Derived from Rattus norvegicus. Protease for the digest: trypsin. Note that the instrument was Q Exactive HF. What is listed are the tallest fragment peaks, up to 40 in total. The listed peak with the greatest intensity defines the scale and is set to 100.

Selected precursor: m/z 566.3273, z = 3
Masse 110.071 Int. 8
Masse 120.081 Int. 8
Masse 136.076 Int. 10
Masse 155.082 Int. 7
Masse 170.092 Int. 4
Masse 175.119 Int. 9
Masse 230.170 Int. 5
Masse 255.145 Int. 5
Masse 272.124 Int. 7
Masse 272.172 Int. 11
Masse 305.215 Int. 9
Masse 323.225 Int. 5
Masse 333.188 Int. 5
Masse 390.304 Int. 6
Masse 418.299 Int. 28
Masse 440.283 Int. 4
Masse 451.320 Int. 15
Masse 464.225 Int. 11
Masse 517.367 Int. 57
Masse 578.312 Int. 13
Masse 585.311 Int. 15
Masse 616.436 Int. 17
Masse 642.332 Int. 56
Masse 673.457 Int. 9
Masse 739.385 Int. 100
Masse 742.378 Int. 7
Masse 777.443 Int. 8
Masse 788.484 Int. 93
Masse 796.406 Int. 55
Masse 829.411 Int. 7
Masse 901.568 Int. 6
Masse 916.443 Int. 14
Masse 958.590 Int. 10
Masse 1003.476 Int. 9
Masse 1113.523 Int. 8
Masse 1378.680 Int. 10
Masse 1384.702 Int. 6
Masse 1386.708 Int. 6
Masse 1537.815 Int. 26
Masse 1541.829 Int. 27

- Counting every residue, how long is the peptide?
  Its length is 14 residues.

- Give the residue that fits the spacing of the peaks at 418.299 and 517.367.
  Taking the difference yields 99.068, in agreement with valine (V), residue mass 99.068.

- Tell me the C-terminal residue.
  Arginine, symbol R.

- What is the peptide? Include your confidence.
  [TMTpro]-LVVGDLGPGGQQPR
Posterior probability: 99%

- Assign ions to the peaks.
  175.12 = y1; 272.17 = y2; 585.31 = y5; 642.33 = y6; 739.39 = y7; 796.41 = y8; 418.30 = b1; 517.37 = b2; 616.44 = b3; 673.46 = b4; 788.48 = b5; 901.57 = b6; 958.59 = b7; 255.15 = y2-NH3; 390.30 = a1; 155.08 = internal GP; 272.12 = internal VGD; 305.22 = tag ion

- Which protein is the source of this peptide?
  BBSome complex member BBS1 (Bbs1, A6HZ05), residues 55 to 68.

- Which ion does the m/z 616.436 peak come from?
  At m/z 616.436: b3, corresponding to the first 3 residues (LVV), charge 1+.

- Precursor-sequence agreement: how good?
  theoretical_mz=566.3270; error=+0.5 ppm.

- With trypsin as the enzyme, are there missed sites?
  There are none.